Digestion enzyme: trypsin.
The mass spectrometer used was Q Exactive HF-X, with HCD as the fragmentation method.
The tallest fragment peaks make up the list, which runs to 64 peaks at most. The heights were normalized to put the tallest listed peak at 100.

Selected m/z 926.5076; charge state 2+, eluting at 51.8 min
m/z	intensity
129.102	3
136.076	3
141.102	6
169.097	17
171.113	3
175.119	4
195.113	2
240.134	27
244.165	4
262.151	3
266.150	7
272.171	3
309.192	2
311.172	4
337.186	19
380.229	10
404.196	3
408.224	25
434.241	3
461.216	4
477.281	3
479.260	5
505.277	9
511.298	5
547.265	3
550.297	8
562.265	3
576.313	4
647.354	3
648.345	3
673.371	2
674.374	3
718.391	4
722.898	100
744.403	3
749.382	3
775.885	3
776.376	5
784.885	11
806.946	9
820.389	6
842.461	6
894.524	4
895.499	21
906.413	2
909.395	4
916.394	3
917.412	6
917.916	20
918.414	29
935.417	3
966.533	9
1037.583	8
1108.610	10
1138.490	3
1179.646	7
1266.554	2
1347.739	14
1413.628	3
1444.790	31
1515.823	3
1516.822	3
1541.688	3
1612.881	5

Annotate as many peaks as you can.
175.12 [y1 +R], 272.17 [y2 +P], 511.30 [y5 +PAA], 895.50 [y9], 966.53 [y10 +A], 1108.61 [y12 +AA], 1179.65 [y13 +A], 1347.74 [y15 +PA], 674.37 [y15 2+], 1444.79 [y16 +P], 722.90 [y16 2+], 1515.82 [y17 +A], 1612.88 [y18 +P], 806.95 [y18 2+], 842.46 [y19 2+ +A], 169.10 [b2 +PA], 240.13 [b3 +A], 337.19 [b4 +P], 408.22 [b5 +A], 505.28 [b6 +P], 673.37 [b8 +PA], 744.40 [b9 +A], 141.10 [a2], 309.19 [a4], 380.23 [a5], 477.28 [a6], 195.11 [internal PP], 266.15 [internal PAP], 311.17 [internal AAPA], 434.24 [internal PAPPA], 479.26 [internal PPAAAA], 1516.82 [y17 isotope]

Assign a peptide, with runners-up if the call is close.
PAAPAPPAAAAAPVSTPAAPR
Probability correct: 99%
Other contenders: none close

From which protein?
Uncharacterized protein (Esi_0048_0111, D7G2R0), residues 220 to 240.

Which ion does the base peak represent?
m/z 722.898, ion y16 2+, the last 16 residues (PPAAAAAPVSTPAAPR), charge 2+.